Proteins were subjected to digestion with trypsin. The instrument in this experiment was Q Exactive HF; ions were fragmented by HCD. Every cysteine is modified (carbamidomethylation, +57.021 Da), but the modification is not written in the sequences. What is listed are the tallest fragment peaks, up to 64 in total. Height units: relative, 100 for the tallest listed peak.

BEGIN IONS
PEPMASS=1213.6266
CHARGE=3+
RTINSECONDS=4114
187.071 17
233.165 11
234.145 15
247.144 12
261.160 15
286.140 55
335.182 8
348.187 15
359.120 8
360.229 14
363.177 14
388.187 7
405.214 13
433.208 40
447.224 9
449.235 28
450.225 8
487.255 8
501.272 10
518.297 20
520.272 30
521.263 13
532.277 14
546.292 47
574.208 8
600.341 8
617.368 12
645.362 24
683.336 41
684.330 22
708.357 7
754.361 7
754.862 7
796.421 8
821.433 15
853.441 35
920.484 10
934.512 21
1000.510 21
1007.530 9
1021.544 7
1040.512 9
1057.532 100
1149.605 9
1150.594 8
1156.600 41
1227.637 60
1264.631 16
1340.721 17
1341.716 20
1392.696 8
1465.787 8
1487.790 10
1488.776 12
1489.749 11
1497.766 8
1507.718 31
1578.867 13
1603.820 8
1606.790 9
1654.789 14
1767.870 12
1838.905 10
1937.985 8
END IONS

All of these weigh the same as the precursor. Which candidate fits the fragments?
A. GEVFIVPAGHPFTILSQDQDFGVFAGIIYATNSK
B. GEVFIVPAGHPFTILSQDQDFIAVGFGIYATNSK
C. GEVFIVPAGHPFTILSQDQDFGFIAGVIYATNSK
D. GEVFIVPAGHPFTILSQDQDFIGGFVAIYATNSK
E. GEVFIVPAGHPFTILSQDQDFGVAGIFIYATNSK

Choice B (GEVFIVPAGHPFTILSQDQDFIAVGFGIYATNSK). In terms of matched b and y ions, the counts are 18 for A, 23 for B, 18 for C, 19 for D and 18 for E.

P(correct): 99%
Ions assigned: 1057.532 (y10); 1227.637 (y12); 286.140 (b3); 546.292 (b5); 1156.600 (y11); 683.336 (y6); 433.208 (b4); 853.441 (y8); 520.272 (y5); 449.235 (y4); 645.362 (b6); 1000.510 (y9); 518.297 (a5); 1341.716 (y13 M+1); 1340.721 (y13); 187.071 (b2); 234.145 (y2); 261.160 (internal FI); 348.187 (y3); 363.177 (internal PAGH); 360.229 (internal VFI); 405.214 (a4); 1578.867 (b15); 617.368 (a6); 247.144 (internal VF); 233.165 (internal FI-CO); 1487.790 (y14); 447.224 (internal DFIA); 1040.512 (y10-NH3); 1007.530 (b10); 796.421 (y7); 1497.766 (y28²⁺); 1465.787 (b14); 359.120 (internal DQD); 1603.820 (y30²⁺)